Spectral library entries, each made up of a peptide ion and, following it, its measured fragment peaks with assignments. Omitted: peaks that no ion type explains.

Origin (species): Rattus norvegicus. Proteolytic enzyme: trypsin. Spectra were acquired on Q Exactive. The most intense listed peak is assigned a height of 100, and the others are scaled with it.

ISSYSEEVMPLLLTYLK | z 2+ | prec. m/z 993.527
129.1025	33 [y1-H2O]
136.0749	91 [imm(Y)]
147.1131	17 [y1]
173.1284	16 [a2]
183.1122	36 [b2-H2O]
201.1225	45 [b2]
211.1452	15 [int PL]
217.0833	23 [int SE]
223.1077	35 [int SY-CO]
229.1164	15 [int EV]
251.1026	20 [int SY]
270.1435	92 [b3-H2O]
324.2296	41 [int PLL]
455.2646	12 [int MPLL]
524.3088	51 [y4]
637.3834	30 [y5]
778.3303	14 [b7-H2O]
960.6068	100 [y8]
1091.6497	56 [y9]
1190.7198	22 [y10]
1319.7814	36 [y11]
ID confidence: 99%

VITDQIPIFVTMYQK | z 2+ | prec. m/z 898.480
120.0802	74 [imm(F)]
129.1023	35 [y1-H2O]
136.0750	38 [imm(Y)]
147.1127	26 [y1]
185.1644	82 [a2]
213.1586	62 [b2]
345.1390	100 [int TDQ]
438.2384	22 [y3]
457.2804	22 [int PIFV]
458.2260	44 [int ITDQ]
539.2850	19 [b5-H2O]
557.2910	48 [b5]
569.2715	21 [y4]
670.3166	41 [y5]
689.3677	22 [int PIFVTM]
769.3864	24 [y6]
916.4558	28 [y7]
1341.6896	32 [b12-NH3]
ID confidence: 99%